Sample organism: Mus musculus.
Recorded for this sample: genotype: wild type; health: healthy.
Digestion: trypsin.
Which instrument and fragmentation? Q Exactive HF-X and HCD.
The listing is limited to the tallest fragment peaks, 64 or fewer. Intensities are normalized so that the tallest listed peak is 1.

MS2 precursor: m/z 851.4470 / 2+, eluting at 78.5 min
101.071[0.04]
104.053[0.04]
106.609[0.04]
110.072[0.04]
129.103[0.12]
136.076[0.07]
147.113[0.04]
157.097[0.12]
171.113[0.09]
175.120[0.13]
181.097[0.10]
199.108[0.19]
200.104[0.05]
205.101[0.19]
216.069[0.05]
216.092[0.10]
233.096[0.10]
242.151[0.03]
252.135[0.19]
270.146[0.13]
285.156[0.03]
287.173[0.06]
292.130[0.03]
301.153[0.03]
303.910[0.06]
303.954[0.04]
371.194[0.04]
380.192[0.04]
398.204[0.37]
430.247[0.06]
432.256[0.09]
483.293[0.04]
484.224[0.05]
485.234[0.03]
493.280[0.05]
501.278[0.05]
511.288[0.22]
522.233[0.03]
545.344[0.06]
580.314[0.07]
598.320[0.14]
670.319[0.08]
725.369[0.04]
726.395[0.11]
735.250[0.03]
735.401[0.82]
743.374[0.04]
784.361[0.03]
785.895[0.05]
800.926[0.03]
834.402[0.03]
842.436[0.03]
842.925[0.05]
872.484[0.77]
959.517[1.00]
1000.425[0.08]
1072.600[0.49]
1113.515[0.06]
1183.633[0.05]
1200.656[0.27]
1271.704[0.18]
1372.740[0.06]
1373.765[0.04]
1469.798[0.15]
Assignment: TMPTAQLSPTEISAVR
Certainty: confident, 99%
PTMs: none; Chemical formula: C72H124N20O25S; Precursor error: +1.6 ppm; Backbone bonds with an ion: 11 of 15; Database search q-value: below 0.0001; Organism: Mus musculus
What each peak is:
101.071  immonium Q
104.053  immonium M
171.113  internal AV
175.120  y1
181.097  internal PT-H2O
199.108  internal PT
200.104  internal AQ
205.101  a2
233.096  b2
242.151  internal QL
252.135  internal PTA-H2O
270.146  internal PTA
301.153  internal TAQ
398.204  internal PTAQ
432.256  y4
484.224  b5-H2O
511.288  internal PTAQL
545.344  y5
598.320  internal PTAQLS
725.369  b7-H2O
726.395  y14-H2O^2+
735.401  y14^2+
743.374  b7
800.926  y15^2+
842.436  prec-H2O^2+
842.925  prec-NH3^2+
872.484  y8
959.517  y9
1072.600  y10
1183.633  y11-NH3
1200.656  y11
1271.704  y12
1372.740  y13
1469.798  y14